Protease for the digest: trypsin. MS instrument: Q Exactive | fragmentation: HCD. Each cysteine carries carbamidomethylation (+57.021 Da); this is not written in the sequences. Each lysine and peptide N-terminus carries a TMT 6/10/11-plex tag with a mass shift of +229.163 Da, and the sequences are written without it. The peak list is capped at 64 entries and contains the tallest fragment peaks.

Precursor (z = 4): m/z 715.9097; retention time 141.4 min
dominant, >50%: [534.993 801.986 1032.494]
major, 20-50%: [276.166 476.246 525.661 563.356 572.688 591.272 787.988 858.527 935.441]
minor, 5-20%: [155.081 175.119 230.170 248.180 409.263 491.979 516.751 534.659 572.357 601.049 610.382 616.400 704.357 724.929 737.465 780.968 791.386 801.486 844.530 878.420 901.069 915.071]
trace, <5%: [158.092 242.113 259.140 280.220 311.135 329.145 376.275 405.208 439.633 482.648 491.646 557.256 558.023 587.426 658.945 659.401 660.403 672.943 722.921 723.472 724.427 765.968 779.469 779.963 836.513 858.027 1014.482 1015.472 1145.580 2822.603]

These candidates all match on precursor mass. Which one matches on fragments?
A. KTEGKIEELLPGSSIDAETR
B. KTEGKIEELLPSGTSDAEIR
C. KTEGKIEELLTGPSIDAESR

Candidate A: KTEGKIEELLPGSSIDAETR. Matched b and y ions: 24 for A, 19 for B and 17 for C.

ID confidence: very high, 99%
Fragment annotation:
534.993 → b8+++
1032.494 → y10
801.986 → b8++
572.688 → b9+++
476.246 → y4
858.527 → b9++
935.441 → y9
276.166 → y2
591.272 → y5
491.979 → b7+++
230.170 → whole tag
915.071 → b10++
610.382 → b10+++
737.465 → b7++
878.420 → y8
175.119 → y1
791.386 → y7
516.751 → y10++
704.357 → y6
155.081 → int(PG)
616.400 → b5++
409.263 → b3++
242.113 → int(PGS)
259.140 → y2-NH3
1015.472 → y10-NH3
557.256 → int(PGSSID)
1014.482 → y10-H2O
1145.580 → y11
672.943 → b6++
405.208 → y3
329.145 → int(PGSS)
158.092 → y1-NH3
587.426 → b1